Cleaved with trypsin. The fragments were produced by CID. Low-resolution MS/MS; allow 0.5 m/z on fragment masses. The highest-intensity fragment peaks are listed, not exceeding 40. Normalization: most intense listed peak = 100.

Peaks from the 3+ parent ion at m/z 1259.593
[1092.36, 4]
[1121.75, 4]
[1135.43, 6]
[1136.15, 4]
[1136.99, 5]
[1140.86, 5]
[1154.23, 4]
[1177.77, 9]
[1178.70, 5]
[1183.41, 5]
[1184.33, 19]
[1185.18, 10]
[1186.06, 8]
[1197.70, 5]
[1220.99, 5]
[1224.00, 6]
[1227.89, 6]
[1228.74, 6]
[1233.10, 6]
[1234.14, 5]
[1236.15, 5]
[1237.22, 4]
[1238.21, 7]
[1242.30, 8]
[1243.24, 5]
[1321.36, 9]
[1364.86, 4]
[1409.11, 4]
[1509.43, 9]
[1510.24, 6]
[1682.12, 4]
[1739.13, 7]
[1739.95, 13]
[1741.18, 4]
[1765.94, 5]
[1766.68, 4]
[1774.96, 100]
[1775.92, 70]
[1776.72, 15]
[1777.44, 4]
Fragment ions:
| m/z | ion |
|---|---|
| 1509.43 | y27^2 |
| 1228.74 | b22^2 |
| 1364.86 | b25^2 |
| 1774.96 | b32^2 |
| 1177.77 | b32-H2O^3 |
| 1321.36 | b24^2 or y12 |
Proposed peptides:
- DAPMFVVGVNEHEYKPDLDIVSNASC[Carbamidomethyl]TTNC[Carbamidomethyl]LAPL 0.90
Formula: C163H254N42O55S3
Monoisotopic mass: 3775.7532 Da
Share of listed intensity explained: 33%
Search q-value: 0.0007
Neutral mass: 3775.757 Da
Cleavage: one end was not made by the enzyme